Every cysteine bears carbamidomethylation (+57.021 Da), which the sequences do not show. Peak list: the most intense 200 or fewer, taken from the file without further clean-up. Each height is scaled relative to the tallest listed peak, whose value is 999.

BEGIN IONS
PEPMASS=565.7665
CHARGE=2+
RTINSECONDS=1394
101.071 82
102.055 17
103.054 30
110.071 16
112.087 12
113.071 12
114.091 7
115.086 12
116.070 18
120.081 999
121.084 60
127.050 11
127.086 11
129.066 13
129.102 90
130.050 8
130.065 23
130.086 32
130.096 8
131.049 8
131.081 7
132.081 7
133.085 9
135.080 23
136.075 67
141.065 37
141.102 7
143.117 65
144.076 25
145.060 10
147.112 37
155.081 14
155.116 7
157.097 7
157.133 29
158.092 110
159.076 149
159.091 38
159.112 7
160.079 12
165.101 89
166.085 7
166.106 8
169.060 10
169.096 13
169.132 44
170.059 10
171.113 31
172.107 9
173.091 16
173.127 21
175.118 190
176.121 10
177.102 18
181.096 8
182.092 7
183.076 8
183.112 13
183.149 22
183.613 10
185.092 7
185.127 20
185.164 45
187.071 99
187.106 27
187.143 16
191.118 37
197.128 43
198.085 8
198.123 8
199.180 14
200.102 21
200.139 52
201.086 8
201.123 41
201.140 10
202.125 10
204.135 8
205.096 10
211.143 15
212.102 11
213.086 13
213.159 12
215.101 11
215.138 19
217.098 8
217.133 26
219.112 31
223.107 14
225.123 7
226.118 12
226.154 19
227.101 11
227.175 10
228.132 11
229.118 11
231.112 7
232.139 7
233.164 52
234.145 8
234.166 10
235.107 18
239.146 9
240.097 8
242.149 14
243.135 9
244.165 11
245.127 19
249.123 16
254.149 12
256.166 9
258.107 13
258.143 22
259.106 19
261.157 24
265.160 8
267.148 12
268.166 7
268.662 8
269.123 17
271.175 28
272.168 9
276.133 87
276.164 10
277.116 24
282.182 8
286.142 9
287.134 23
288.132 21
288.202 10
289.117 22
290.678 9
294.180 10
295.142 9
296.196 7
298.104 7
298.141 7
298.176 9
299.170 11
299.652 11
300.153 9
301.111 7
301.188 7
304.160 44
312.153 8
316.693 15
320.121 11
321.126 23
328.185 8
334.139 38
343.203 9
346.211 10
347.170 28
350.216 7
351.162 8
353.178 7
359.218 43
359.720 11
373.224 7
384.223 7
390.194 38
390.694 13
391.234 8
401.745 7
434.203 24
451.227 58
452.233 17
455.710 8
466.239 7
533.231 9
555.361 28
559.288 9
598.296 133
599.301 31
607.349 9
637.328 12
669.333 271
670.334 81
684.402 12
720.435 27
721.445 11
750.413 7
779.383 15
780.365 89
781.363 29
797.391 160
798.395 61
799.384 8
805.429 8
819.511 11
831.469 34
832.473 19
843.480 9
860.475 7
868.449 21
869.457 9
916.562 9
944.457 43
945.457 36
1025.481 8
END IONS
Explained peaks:
y1 175.118
y2 304.160
y3 451.227
y4 598.296
y4++ 299.652
y5 669.333
y6 797.391
y7 944.457
b2 187.071
b3 334.139
b5 533.231
y1-NH3 158.092
y2-NH3 287.134
y3-NH3 434.203
y6-H2O 779.383
y6-NH3 780.365
y6-H2O++ 390.194
b2-H2O 169.060
a2 159.076
internal-QA-CO 172.107
internal-AF-CO 191.118
internal-QA 200.102
internal-AF 219.112
internal-FE-CO 249.123
internal-FE-H2O 259.106
internal-FF-CO 267.148
internal-FQ 276.133
internal-FE 277.116
internal-FF 295.142
internal-AFQ 347.170
Q immonium 101.071
E immonium 102.055
R-NH3 immonium 112.087
F immonium 120.081
F immonium isotope 121.084
a2 isotope 160.079
y1 isotope 176.121
y6-H2O++ isotope 390.694
y3 isotope 452.233
y4 isotope 599.301
y5 isotope 670.334
y6-NH3 isotope 781.363
y6 isotope 798.395
y7 isotope 945.457
Assignment: DAFQAFFER (near certain)
Molecular formula: C53H71N13O15
Calculated mass: 1129.5193 Da
Error: -0.7 ppm
Measured neutral mass: 1129.518 Da
Order taken from the database: D1-A2

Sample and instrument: Enzymatic digestion was performed using trypsin. Instrument: Q Exactive HF (fragmentation by HCD).